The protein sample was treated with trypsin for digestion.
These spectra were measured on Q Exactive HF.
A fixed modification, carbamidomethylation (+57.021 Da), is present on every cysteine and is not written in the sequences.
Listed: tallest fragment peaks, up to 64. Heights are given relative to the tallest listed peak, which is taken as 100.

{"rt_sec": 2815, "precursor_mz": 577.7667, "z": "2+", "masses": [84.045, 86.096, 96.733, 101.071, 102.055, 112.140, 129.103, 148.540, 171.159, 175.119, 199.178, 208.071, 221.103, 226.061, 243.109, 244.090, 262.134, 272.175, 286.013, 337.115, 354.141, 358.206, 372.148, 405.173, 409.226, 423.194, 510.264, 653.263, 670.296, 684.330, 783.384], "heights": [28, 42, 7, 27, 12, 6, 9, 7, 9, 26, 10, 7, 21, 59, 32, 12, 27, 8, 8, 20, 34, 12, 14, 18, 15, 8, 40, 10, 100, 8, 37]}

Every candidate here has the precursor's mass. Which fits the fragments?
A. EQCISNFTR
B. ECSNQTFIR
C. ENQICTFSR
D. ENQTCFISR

Answer: C, ENQICTFSR. Matched ions (b and y): 1 for A, 1 for B, 7 for C and 4 for D.

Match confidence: secure
What each peak is: Imm-E-H2O 84.05; Imm-L/I 86.10; Imm-Q 101.07; a_1 102.06; y_1 175.12; NQ internal 243.11; b_2 244.09; b_3-H2O 354.14; b_3 372.15; y_3 409.23; y_4 510.26; y_5-NH3 653.26; y_5 670.30; y_6 783.38